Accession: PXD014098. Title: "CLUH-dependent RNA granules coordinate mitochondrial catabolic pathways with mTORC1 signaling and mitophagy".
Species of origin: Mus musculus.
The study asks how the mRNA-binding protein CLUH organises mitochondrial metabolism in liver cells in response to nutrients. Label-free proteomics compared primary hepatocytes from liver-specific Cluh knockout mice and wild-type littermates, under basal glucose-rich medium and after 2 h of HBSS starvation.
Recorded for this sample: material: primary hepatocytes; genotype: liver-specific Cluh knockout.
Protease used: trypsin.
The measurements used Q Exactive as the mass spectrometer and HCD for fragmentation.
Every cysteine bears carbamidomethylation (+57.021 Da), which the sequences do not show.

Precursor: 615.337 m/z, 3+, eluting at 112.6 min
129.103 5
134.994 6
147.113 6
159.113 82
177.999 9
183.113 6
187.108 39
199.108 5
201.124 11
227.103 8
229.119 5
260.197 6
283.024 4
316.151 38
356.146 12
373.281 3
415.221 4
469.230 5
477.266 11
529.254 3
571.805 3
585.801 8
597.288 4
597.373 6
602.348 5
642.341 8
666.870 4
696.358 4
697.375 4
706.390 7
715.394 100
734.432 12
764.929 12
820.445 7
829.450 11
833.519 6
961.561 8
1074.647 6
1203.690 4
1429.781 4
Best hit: SVEVPEELQVHSHLLK, probability 0.99
PTMs: none | Molecular formula: C82H134N22O26 | Calculated mass: 1842.9840 Da | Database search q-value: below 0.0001 | From protein: 2-oxoadipate dehydrogenase complex component E1 (Dhtkd1, A2ATU0) | Location: 539-554
Peaks accounted for: y1-H2O at 129.103 | y1 at 147.113 | a2 at 159.113 | b2 at 187.108 | internal PE-CO at 199.108 | internal VE-CO at 201.124 | internal PE at 227.103 | internal VE at 229.119 | y2 at 260.197 | b3 at 316.151 | internal PEE at 356.146 | y3 at 373.281 | b4 at 415.221 | internal PEEL at 469.230 | internal PEELQ at 597.288 | y5 at 597.373 | y10²⁺ at 602.348 | y11²⁺ at 666.870 | internal PEELQV at 696.358 | y12-H2O²⁺ at 706.390 | y12²⁺ at 715.394 | y6 at 734.432 | y13²⁺ at 764.929 | y14-H2O²⁺ at 820.445 | y14²⁺ at 829.450 | y8 at 961.561 | y9 at 1074.647 | y10 at 1203.690 | y12 at 1429.781